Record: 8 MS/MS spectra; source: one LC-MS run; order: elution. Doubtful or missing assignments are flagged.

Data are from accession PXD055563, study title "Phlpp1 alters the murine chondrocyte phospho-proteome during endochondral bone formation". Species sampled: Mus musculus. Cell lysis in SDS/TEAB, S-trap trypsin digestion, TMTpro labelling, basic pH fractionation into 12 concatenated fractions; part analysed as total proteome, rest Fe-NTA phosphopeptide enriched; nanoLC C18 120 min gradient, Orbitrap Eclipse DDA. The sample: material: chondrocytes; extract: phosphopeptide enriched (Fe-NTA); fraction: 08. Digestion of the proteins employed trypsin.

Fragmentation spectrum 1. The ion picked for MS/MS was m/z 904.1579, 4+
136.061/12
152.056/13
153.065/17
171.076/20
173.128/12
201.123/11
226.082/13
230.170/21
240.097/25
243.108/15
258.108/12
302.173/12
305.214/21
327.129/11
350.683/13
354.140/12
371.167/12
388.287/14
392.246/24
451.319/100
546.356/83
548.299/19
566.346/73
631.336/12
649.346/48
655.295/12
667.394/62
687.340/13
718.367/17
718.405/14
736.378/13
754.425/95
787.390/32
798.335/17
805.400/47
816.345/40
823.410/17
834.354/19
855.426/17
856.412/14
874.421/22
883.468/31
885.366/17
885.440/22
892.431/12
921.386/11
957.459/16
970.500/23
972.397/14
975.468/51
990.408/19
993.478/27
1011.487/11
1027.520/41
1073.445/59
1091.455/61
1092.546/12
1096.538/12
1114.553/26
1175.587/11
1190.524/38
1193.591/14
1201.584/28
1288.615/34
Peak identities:
173.128 → TV-CO internal
201.123 → TV internal
240.097 → EQ-H2O internal
243.108 → QN internal
258.108 → EQ internal
302.173 → TVT internal
305.214 → intact tag
371.167 → QQN internal
392.246 → b1
451.319 → y1
548.299 → b3-H3PO4
566.346 → y2
649.346 → b4-H3PO4
667.394 → y3
736.378 → b5-H3PO4
754.425 → y4
816.345 → b5-H2O
823.410 → b6-H3PO4
834.354 → b5
883.468 → y5
921.386 → b6
970.500 → y6
990.408 → b7-H2O
1011.487 → b8-H3PO4
1027.520 → y7
1091.455 → b8-H2O
1096.538 → y8-H2O
1114.553 → y8
1190.524 → b9-H2O
1201.584 → y9
1288.615 → y10
Possible sequences:
  (+304.21)-SS(+79.97)STSSSTVTSSAGSEQQNQSSSGSESTDK(+304.21) (prob. 45%)
  (+304.21)-SSS(+79.97)TSSSTVTSSAGSEQQNQSSSGSESTDK(+304.21) (prob. 45%)

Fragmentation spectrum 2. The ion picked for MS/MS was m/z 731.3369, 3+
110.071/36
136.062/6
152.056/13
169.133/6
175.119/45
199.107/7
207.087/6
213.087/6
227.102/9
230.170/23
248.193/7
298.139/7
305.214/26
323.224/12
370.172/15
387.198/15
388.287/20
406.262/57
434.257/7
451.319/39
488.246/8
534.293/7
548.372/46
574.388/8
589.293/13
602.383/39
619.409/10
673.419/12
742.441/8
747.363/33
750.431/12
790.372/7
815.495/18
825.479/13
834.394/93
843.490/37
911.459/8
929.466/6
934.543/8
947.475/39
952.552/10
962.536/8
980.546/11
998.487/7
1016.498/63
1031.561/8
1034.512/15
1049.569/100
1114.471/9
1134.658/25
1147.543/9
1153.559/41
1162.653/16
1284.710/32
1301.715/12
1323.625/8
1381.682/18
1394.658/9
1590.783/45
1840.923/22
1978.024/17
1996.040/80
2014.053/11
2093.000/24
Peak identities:
110.071 → Imm-H
175.119 → y1
199.107 → TP internal
213.087 → PD internal
305.214 → intact tag
370.172 → y3-NH3
387.198 → y3
406.262 → b1
488.246 → y4
574.388 → a3
589.293 → y5
602.383 → b3
673.419 → b4
742.441 → b5-H3PO4
747.363 → y7
834.394 → y8
843.490 → b6-H3PO4
929.466 → y9-H2O
947.475 → y9
980.546 → b7-H3PO4
1016.498 → y10-H3PO4
1114.471 → y10
1147.543 → b8-H3PO4
1153.559 → y11-H3PO4
Possible sequences:
  (+304.21)-TPVAS(+79.97)THS(+79.97)ISSATTPDR (prob. 90%)
  (+304.21)-TPVAST(+79.97)HS(+79.97)ISSATTPDR (prob. 5%)
Formula: C79[13C]7H145N23[15N]2O37P2; Theoretical neutral mass: 2190.9884 Da

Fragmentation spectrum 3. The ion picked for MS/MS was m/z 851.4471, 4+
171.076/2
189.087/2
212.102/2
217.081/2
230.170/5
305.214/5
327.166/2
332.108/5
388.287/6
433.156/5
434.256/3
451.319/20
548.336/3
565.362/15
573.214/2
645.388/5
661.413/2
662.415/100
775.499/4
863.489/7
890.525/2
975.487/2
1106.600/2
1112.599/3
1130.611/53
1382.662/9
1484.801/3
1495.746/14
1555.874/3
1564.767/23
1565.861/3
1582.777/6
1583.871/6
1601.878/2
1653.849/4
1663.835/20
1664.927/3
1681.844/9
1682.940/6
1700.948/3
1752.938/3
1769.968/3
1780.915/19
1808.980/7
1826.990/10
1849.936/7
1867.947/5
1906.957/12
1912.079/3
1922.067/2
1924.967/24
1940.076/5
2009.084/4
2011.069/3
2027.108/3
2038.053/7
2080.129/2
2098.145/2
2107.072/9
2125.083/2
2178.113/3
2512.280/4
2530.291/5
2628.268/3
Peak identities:
171.076 → TS-H2O internal
189.087 → TS internal
212.102 → PN internal
217.081 → SE internal
305.214 → intact tag
332.108 → SED internal
433.156 → TSED internal
434.256 → b1
451.319 → y1
548.336 → y2-NH3
565.362 → y2
645.388 → y3-NH3
662.415 → y3
775.499 → y4
863.489 → b5
890.525 → y5
1106.600 → y7
1130.611 → b8-H3PO4
1382.662 → b10
1484.801 → b12-H3PO4
1495.746 → b11
1564.767 → b12-H2O
1582.777 → b12
1583.871 → b13-H3PO4
1653.849 → a13
1663.835 → b13-H2O
1681.844 → b13
1682.940 → b14-H3PO4
1769.968 → b15-H3PO4
1780.915 → b14
1826.990 → b16-H3PO4
1849.936 → b15-H2O
1867.947 → b15
1906.957 → b16-H2O
1924.967 → b16
1940.076 → b17-H3PO4
2027.108 → b18-H3PO4
2038.053 → b17
2098.145 → b19-H3PO4
2107.072 → b18-H2O
2125.083 → b18
2178.113 → b19-H2O
2530.291 → b23-H3PO4
2628.268 → b23
Possible sequences:
  (+304.21)-EVSSRPST(+79.97)PGLSVVSGISATSEDIPNK(+304.21) (prob. 55%)
  (+304.21)-EVSSRPS(+79.97)TPGLSVVSGISATSEDIPNK(+304.21) (prob. 45%)

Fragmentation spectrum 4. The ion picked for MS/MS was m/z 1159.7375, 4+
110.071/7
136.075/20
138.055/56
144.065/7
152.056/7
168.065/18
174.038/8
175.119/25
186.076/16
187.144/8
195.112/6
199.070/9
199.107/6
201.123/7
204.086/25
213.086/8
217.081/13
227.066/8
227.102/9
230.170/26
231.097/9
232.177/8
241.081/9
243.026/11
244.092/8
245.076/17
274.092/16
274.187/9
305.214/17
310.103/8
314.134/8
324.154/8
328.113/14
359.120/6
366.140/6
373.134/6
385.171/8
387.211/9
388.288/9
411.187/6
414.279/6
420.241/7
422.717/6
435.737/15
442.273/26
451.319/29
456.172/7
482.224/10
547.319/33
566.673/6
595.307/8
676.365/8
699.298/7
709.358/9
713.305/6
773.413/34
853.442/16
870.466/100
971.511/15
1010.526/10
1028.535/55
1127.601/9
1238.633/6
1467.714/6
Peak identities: -
Possible sequences: unassigned

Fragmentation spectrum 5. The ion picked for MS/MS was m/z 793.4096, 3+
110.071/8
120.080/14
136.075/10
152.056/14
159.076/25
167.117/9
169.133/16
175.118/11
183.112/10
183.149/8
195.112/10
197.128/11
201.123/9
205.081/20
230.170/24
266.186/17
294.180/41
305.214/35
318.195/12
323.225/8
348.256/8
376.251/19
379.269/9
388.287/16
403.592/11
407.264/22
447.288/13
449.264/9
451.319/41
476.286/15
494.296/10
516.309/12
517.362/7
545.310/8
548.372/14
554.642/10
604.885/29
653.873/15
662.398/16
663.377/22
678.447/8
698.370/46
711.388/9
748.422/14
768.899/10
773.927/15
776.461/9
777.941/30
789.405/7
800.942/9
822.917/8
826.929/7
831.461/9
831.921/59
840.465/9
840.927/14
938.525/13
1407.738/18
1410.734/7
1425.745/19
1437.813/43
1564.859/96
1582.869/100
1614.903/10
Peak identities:
120.080 → Imm-F
205.081 → y2
294.180 → PPV internal
305.214 → intact tag
348.256 → a1
376.251 → b1
407.264 → PPVL internal
447.288 → b2
494.296 → PPVLS internal
516.309 → b3-H3PO4
604.885 → b6-H3PO4 2+
653.873 → b6 2+
662.398 → b7-H3PO4 2+
663.377 → b4-H3PO4
698.370 → y7
711.388 → b7 2+
748.422 → b9-H3PO4 2+
768.899 → b8 2+
776.461 → b5-H3PO4
831.921 → b10-H2O 2+
840.465 → b11-H3PO4 2+
840.927 → b10 2+
938.525 → b13-H3PO4 2+
1582.869 → b10-H3PO4
Possible sequences:
  (+304.21)-AAS(+79.97)FLK(+304.21)DDGSPPVLSAD (prob. 99%)
Formula: C90[13C]14H167N20[15N]4O36P; Theoretical neutral mass: 2377.2064 Da

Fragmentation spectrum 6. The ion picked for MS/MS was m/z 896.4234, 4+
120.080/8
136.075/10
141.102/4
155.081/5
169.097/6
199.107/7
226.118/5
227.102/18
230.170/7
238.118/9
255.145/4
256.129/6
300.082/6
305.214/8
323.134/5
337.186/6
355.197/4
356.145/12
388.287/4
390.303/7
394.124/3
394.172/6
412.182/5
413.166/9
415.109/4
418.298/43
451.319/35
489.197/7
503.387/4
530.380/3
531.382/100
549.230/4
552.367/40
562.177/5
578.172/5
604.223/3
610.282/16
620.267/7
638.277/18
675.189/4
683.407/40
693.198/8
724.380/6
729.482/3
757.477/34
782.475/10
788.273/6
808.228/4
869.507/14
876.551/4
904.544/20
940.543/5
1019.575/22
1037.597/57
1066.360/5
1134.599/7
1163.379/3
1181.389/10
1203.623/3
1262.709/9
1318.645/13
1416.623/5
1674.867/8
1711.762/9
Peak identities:
120.080 → Imm-F
136.075 → Imm-Y
141.102 → AP-CO internal
155.081 → GP internal
169.097 → AP internal
199.107 → PE-CO internal
226.118 → PGA internal
227.102 → PE internal
238.118 → PAS-H2O internal
256.129 → PAS internal
305.214 → intact tag
355.197 → PASV internal
356.145 → PEE internal
390.303 → a1
394.124 → DYD internal
413.166 → PEEG internal
418.298 → b1
451.319 → y1
489.197 → PEFD internal
503.387 → a2
531.382 → b2
552.367 → y2
604.223 → PEFDD internal
683.407 → y3
729.482 → a4
757.477 → b4
782.475 → y4
869.507 → y5
876.551 → a5
904.544 → b5
940.543 → y6
1019.575 → b6
1037.597 → y7
1134.599 → b7
1203.623 → b8-H3PO4
1262.709 → y10
1318.645 → b9-H3PO4
1416.623 → b9
1674.867 → y14
1711.762 → b12-H3PO4
Possible sequences:
  (+304.21)-LLPEFDDS(+79.97)DYDDVPEEGPGAPASVMTK(+304.21) (prob. 99%)
Formula: C142[13C]14H239N30[15N]4O57PS; Theoretical neutral mass: 3581.6658 Da

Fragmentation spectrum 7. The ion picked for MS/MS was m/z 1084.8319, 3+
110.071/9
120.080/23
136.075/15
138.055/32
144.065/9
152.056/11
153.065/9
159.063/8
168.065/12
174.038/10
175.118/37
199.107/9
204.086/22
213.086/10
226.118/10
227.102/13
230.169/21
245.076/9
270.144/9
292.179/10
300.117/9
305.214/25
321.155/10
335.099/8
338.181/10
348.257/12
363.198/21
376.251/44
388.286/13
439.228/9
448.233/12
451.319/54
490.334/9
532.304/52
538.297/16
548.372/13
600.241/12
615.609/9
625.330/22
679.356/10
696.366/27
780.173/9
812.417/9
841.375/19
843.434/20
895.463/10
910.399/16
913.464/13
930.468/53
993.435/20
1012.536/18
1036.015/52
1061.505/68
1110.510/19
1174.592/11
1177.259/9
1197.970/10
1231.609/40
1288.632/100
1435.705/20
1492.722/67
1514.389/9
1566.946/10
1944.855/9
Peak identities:
120.080 → Imm-F
136.075 → Imm-Y
175.118 → y1
305.214 → intact tag
321.155 → y2-NH3
338.181 → y2
348.257 → a1
376.251 → b1
532.304 → b3-H3PO4
538.297 → y4
625.330 → y5
696.366 → y6
841.375 → b5
843.434 → y7
910.399 → b6-H2O
930.468 → y8
1061.505 → y9
1110.510 → b8-H2O
1174.592 → y10
1231.609 → y11
1288.632 → y12
1435.705 → y13
1492.722 → y14
Possible sequences:
  (+304.21)-ASS(+79.97)PNSTVSNNSTEGFGGIMSFASSLYR (prob. 90%)
  (+304.21)-AS(+79.97)SPNSTVSNNSTEGFGGIMSFASSLYR (prob. 10%)
Formula: C129[13C]7H212N35[15N]2O51PS; Theoretical neutral mass: 3251.4767 Da

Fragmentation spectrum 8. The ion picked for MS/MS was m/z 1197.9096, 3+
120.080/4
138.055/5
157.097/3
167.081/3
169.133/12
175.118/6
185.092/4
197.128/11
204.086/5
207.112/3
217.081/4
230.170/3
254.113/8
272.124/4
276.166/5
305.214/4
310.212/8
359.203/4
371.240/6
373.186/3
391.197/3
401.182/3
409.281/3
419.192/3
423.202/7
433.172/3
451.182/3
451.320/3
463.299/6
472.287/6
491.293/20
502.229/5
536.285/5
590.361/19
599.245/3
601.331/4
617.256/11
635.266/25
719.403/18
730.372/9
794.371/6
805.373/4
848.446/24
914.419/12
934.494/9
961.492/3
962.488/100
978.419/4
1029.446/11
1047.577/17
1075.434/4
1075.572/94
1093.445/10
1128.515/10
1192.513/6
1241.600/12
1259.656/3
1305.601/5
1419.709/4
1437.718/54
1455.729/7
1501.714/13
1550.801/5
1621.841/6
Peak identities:
120.080 → Imm-F
157.097 → PS-CO internal
167.081 → PS-H2O internal
169.133 → PV-CO internal
175.118 → y1
185.092 → PS internal
197.128 → PV internal
217.081 → TD internal
254.113 → PSS-H2O internal
272.124 → PSS internal
276.166 → y2
305.214 → intact tag
310.212 → LPV internal
359.203 → y3-CH4SO
409.281 → PVLV internal
419.192 → PSSF internal
423.202 → y3
451.182 → SFTD internal
463.299 → a1
472.287 → y4-CH4SO
491.293 → b1
536.285 → y4
590.361 → b2
601.331 → y5-CH4SO
635.266 → PSSFTD internal
719.403 → b3
730.372 → y6-CH4SO
794.371 → y6
848.446 → b4
934.494 → a5
962.488 → b5
978.419 → y8-H3PO4
1047.577 → a6
1075.572 → b6
1093.445 → y9-H3PO4
1192.513 → y10-H3PO4
1259.656 → b8
1305.601 → y11-H3PO4
1501.714 → y13-H3PO4
Possible sequences:
  (+304.21)-WVEENIPSSFTDVALPVLVDS(+79.97)DEEIM(+15.99)TR (prob. 99%)
Formula: C149[13C]7H245N34[15N]2O56PS; Theoretical neutral mass: 3590.7064 Da